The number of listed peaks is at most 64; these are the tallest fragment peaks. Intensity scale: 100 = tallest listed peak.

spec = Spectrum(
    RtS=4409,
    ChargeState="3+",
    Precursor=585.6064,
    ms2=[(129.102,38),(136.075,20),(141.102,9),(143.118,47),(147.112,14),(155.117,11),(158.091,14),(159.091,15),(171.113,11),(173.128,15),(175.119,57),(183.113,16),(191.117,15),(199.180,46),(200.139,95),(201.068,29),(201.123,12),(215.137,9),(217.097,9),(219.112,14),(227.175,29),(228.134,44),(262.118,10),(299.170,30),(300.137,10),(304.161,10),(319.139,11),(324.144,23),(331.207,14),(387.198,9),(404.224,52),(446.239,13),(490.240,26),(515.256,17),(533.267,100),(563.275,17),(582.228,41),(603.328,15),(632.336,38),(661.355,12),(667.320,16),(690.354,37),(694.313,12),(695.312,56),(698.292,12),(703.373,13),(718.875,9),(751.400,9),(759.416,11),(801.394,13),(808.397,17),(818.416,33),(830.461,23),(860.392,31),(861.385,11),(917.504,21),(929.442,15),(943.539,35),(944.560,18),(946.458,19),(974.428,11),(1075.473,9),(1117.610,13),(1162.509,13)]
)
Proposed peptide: NIAFFSTNC[Nethylmaleimide]VEGTAR (90%)
Modified residues: N-ethylmaleimide on C9; Molecular formula: C76H115N21O25S; Theoretical neutral mass: 1753.8094 Da; Bond coverage: 11 of 14; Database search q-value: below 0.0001; Protein match: Sodium/potassium-transporting ATPase subunit alpha-1 (Atp1a1, P06685); Species: Rattus norvegicus; Precursor neutral mass: 1753.797 Da
Assigned peaks: 158.091 [y1-NH3], 175.119 [y1], 200.139 [a2], 228.134 [b2], 299.170 [b3], 387.198 [y4-NH3], 404.224 [y4], 446.239 [b4], 515.256 [y5-H2O], 533.267 [y5], 632.336 [y6], 860.392 [y7], 974.428 [y8], 1075.473 [y9], 1162.509 [y10]
Looks chimeric with: HWEEILQQSLWER [z=3] - 304.161 [y2], 324.144 [b2], 490.240 [y3], 582.228 [b4], 690.354 [y5], 695.312 [b5], 808.397 [b6], 818.416 [y6]

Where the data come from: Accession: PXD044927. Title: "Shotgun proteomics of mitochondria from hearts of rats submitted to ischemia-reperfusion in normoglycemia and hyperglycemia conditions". Derived from Rattus norvegicus. Experimental condition: material: cardiac mitochondria; treatment: ex vivo ischemia-reperfusion; medium: hyperglycemic Krebs-Henseleit buffer. The protein sample was treated with trypsin for digestion. The instrument was Q Exactive HF.